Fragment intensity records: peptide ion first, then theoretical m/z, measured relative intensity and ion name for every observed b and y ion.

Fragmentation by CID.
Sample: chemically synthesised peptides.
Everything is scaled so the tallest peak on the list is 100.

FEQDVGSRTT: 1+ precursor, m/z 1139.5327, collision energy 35
377.214	1	y3
405.177	1	b3
464.246	1	y4
520.204	3	b4
521.268	5	y5
619.272	2	b5
620.336	100	y6
676.294	1	b6
735.363	6	y7
763.326	1	b7
863.422	47	y8
919.427	23	b8
992.464	15	y9
1020.474	11	b9

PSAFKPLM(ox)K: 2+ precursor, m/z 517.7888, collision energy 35
147.113	1	y1
185.092	16	b2
252.646	1	y4²⁺
256.129	24	b3
266.150	1	b5²⁺
294.148	10	y2
314.676	1	b6²⁺
316.694	1	y5²⁺
371.218	1	b7²⁺
390.228	3	y6²⁺
403.198	30	b4
407.232	2	y3
425.746	55	y7²⁺
444.736	13	b8²⁺
469.262	100	y8²⁺
504.285	95	y4
531.293	23	b5
628.345	1	b6
632.380	40	y5
741.429	14	b7
779.448	51	y6
850.486	53	y7
888.465	24	b8
937.518	29	y8

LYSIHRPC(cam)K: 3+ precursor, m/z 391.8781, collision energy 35
147.113	1	y1
277.155	7	b2
280.652	1	y4²⁺
307.143	1	y2
307.668	1	b5²⁺
349.182	5	y5²⁺
364.187	1	b3
385.719	4	b6²⁺
404.196	1	y3
405.724	3	y6²⁺
434.245	1	b7²⁺
449.240	100	y7²⁺
477.271	1	b4
514.261	1	b8²⁺
530.771	26	y8²⁺
560.297	1	y4
614.330	1	b5
697.356	1	y5
770.431	1	b6
810.440	1	y6

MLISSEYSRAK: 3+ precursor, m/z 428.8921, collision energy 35
147.113	2	y1
218.150	2	y2
231.145	1	y4²⁺
245.132	18	b2
312.677	2	y5²⁺
358.216	5	b3
374.251	1	y3
377.198	1	y6²⁺
445.248	1	b4
461.283	1	y4
464.230	18	y8²⁺
520.772	100	y9²⁺
532.280	1	b5
534.263	2	b9²⁺
577.314	58	y10²⁺
624.346	2	y5
661.323	1	b6
753.389	1	y6
840.421	1	y7

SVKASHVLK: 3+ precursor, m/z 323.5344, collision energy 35
147.113	17	y1
180.136	1	y3²⁺
187.108	15	b2
237.140	1	b5²⁺
248.666	7	y4²⁺
260.197	13	y2
292.182	10	y5²⁺
305.669	98	b6²⁺
315.203	19	b3
327.700	3	y6²⁺
355.203	15	b7²⁺
359.265	18	y3
386.240	7	b4
391.748	100	y7²⁺
411.745	13	b8²⁺
441.282	10	y8²⁺
473.272	2	b5
496.324	2	y4
583.356	3	y5
610.331	5	b6
654.393	5	y6
709.399	1	b7
822.483	1	b8

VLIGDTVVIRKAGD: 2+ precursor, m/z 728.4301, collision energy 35
213.160	2	b2
262.103	1	y3
326.244	3	b3
379.730	1	y7²⁺
383.265	4	b4
390.198	4	y4
429.264	1	y8²⁺
479.788	11	y9²⁺
498.292	18	b5
533.835	1	b10²⁺
537.301	4	y10²⁺
546.299	14	y5
565.812	22	y11²⁺
597.882	5	b11²⁺
599.340	3	b6
622.354	43	y12²⁺
633.401	21	b12²⁺
659.383	14	y6
661.911	100	b13²⁺
678.896	16	y13²⁺
698.408	12	b7
758.452	20	y7
797.477	6	b8
857.520	9	y8
910.561	3	b9
958.568	22	y9
1066.662	8	b10
1073.595	7	y10
1130.616	20	y11
1194.757	4	b11
1243.700	10	y12
1265.794	1	b12
1356.785	1	y13

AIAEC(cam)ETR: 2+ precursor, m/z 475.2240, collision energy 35
175.119	13	y1
185.128	23	b2
256.166	9	b3
276.167	6	y2
283.124	3	y4²⁺
383.163	40	y6²⁺
385.208	7	b4
405.209	7	y3
439.705	21	y7²⁺
545.239	3	b5
565.240	22	y4
674.281	3	b6
694.282	22	y5
765.320	100	y6
775.329	4	b7
878.404	1	y7

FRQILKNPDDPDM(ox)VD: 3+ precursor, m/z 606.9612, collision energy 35
233.113	3	y2
273.163	1	b4²⁺
304.177	1	b2
329.705	1	b5²⁺
380.149	1	y3
393.753	2	b6²⁺
432.235	1	b3
450.774	2	b7²⁺
495.176	1	y4
499.301	1	b8²⁺
545.319	1	b4
556.814	8	b9²⁺
581.240	1	y10²⁺
592.228	3	y5
614.328	3	b10²⁺
658.404	2	b5
662.854	1	b11²⁺
694.324	1	y12²⁺
707.255	1	y6
720.367	5	b12²⁺
786.498	1	b6
793.885	100	b13²⁺
822.282	1	y7
836.404	1	y14²⁺
843.419	38	b14²⁺
900.541	1	b7
919.335	1	y8
997.594	1	b8
1033.378	1	y9
1112.621	1	b9
1161.473	1	y10
1227.648	1	b10

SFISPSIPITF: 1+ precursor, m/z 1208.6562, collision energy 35
348.192	1	b3
380.218	1	y3
435.224	8	b4
477.271	78	y4
532.277	5	b5
590.355	7	y5
619.309	10	b6
677.387	1	y6
732.393	100	b7
774.440	64	y7
829.445	3	b8
861.472	36	y8
942.529	21	b9
974.556	5	y9
1043.577	30	b10
1121.624	1	y10

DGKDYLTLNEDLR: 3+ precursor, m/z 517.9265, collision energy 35
151.079	1	b3²⁺
173.056	1	b2
175.119	3	y1
202.119	1	y3²⁺
266.640	1	y4²⁺
288.203	30	y2
290.124	1	b5²⁺
301.151	4	b3
323.661	19	y5²⁺
346.666	6	b6²⁺
403.230	21	y3
416.178	2	b4
487.269	5	y8²⁺
510.753	1	b9²⁺
532.273	27	y4
568.801	1	y9²⁺
575.275	28	b10²⁺
579.241	8	b5
626.314	1	y10²⁺
632.788	7	b11²⁺
646.315	100	y5
689.330	5	b12²⁺
690.362	2	y11²⁺
692.325	29	b6
718.873	1	y12²⁺
759.400	15	y6
793.373	36	b7
860.447	7	y7
906.457	10	b8
973.531	1	y8
1020.500	1	b9
1264.569	1	b11

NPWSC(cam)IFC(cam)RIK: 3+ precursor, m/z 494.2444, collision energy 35
147.113	1	y1
212.103	4	b2
260.197	1	y2
288.668	7	y4²⁺
362.202	10	y5²⁺
398.182	8	b3
416.298	4	y3
418.744	5	y6²⁺
485.214	31	b4
498.760	2	y7²⁺
542.276	91	y8²⁺
576.329	4	y4
611.268	3	b9²⁺
635.315	100	y9²⁺
645.245	1	b5
667.810	3	b10²⁺
683.842	23	y10²⁺
723.397	3	y5
758.329	2	b6
836.481	1	y6
905.397	1	b7
1221.529	1	b9

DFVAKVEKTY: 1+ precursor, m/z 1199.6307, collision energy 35
362.171	12	b3
411.224	2	y3
433.208	21	b4
540.266	2	y4
561.303	16	b5
639.335	6	y5
660.372	100	b6
767.430	11	y6
789.414	93	b7
838.467	16	y7
917.509	81	b8
937.535	5	y8
1018.557	99	b9
1084.604	63	y9